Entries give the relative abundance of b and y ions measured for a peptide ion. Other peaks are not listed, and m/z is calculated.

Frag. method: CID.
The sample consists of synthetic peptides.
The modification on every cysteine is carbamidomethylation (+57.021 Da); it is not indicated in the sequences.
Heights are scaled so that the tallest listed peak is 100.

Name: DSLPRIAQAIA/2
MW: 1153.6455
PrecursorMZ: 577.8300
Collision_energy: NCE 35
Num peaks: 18
203.066 2 b2
274.176 2 y3
316.150 1 b3
402.235 3 y4
413.203 1 b4
420.259 2 y8 2+
441.246 3 b8 2+
473.272 2 y5
476.764 53 b9 2+
520.317 3 y10 2+
533.306 100 b10 2+
569.304 8 b5
682.388 2 b6
742.457 2 y7
753.425 5 b7
839.510 9 y8
881.484 7 b8
952.594 33 y9

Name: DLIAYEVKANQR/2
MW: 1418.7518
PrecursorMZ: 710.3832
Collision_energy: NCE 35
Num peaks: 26
229.118 20 b2
303.178 6 y2
342.202 32 b3
358.214 6 y6 2+
413.239 26 b4
417.220 28 y3
422.735 3 y7 2+
488.258 100 y4
504.267 37 y8 2+
539.786 75 y9 2+
559.298 2 b10 2+
576.303 14 b5
596.328 74 y10 2+
616.353 90 y5
623.327 2 b11 2+
652.870 48 y11 2+
715.421 46 y6
804.414 17 b7
844.464 97 y7
932.509 1 b8
1003.546 17 b9
1007.527 88 y8
1078.564 80 y9
1117.589 3 b10
1191.648 8 y10
1245.647 3 b11

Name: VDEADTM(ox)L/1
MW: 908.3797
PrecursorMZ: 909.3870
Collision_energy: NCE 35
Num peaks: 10
279.137 5 y2
380.185 21 y3
415.182 1 b4
495.212 14 y4
530.209 11 b5
566.249 13 y5
631.257 37 b6
695.292 21 y6
778.292 100 b7
810.319 1 y7

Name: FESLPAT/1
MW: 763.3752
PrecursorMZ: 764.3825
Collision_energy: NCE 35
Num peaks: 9
277.118 9 b2
288.155 100 y3
364.150 7 b3
401.239 5 y4
477.234 21 b4
488.271 7 y5
574.287 4 b5
617.314 5 y6
645.324 23 b6

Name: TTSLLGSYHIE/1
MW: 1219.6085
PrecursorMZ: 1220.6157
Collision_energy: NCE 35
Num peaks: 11
398.203 6 y3
561.267 5 y4
648.299 3 y5
705.320 13 y6
818.404 8 y7
823.420 3 b8
931.488 5 y8
960.479 62 b9
1018.520 8 y9
1073.563 100 b10
1119.568 1 y10

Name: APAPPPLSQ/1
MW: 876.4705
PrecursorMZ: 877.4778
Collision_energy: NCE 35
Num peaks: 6
444.245 3 y4
541.298 14 y5
638.351 100 y6
644.377 4 b7
709.388 14 y7
731.409 8 b8

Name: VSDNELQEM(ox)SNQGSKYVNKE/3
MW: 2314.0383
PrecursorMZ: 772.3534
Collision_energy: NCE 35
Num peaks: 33
276.155 3 y2
302.135 2 b3
326.669 1 y5 2+
390.198 5 y3
390.716 2 y6 2+
416.178 2 b4
462.743 7 y8 2+
489.267 3 y4
526.772 6 y9 2+
545.220 8 b5
583.794 7 y10 2+
627.310 21 y11 2+
652.330 4 y5
658.304 9 b6
700.827 29 y12 2+
765.349 2 y13 2+
786.363 5 b7
829.378 66 y14 2+
832.365 2 b15 2+
885.920 98 y15 2+
913.897 3 b16 2+
915.405 5 b8
924.479 4 y8
950.441 30 y16 2+
963.431 5 b17 2+
1007.463 37 y17 2+
1020.452 24 b18 2+
1052.537 3 y9
1062.441 3 b9
1064.976 100 y18 2+
1084.500 12 b19 2+
1108.492 74 y19 2+
1391.574 1 b12

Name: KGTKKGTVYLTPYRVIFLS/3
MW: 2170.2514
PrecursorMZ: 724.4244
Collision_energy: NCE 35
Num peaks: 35
219.134 2 y2
366.202 3 y3
400.753 3 b8 2+
415.266 2 b4
482.285 8 b9 2+
497.790 9 y8 2+
538.827 24 b10 2+
543.361 2 b5
548.313 2 y9 2+
578.355 3 y5
589.351 53 b11 2+
600.383 2 b6
637.877 3 b12 2+
686.387 3 y11 2+
701.430 3 b7
734.456 1 y6
735.921 1 y12 2+
797.459 3 b14 2+
800.499 2 b8
814.956 1 y14 2+
846.993 8 b15 2+
879.003 3 y15 2+
897.519 3 y7
903.535 57 b16 2+
943.051 1 y16 2+
963.562 3 b9
977.070 100 b17 2+
993.575 1 y17 2+
994.572 41 y8
1022.086 16 y18 2+
1033.612 27 b18 2+
1076.646 3 b10
1095.620 10 y9
1177.694 4 b11
1208.704 3 y10

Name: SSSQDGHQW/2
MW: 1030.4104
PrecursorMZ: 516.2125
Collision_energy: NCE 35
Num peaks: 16
175.071 12 b2
205.097 12 y1
333.156 10 y2
385.664 7 y6 2+
390.162 7 b4
414.168 5 b8 2+
429.180 100 y7 2+
470.215 12 y3
472.696 12 y8 2+
505.189 21 b5
527.236 21 y4
642.263 52 y5
699.269 5 b7
770.322 19 y6
827.328 19 b8
857.354 38 y7

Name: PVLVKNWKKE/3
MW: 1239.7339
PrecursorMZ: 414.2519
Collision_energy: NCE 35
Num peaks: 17
148.060 3 y1
197.128 16 b2
276.155 5 y2
295.668 1 y4 2+
310.213 7 b3
352.690 11 y5 2+
404.250 4 y3
416.737 2 y6 2+
466.272 13 y7 2+
483.300 2 b8 2+
522.814 100 y8 2+
537.376 3 b5
547.348 8 b9 2+
572.348 33 y9 2+
590.330 5 y4
704.373 7 y5
832.468 4 y6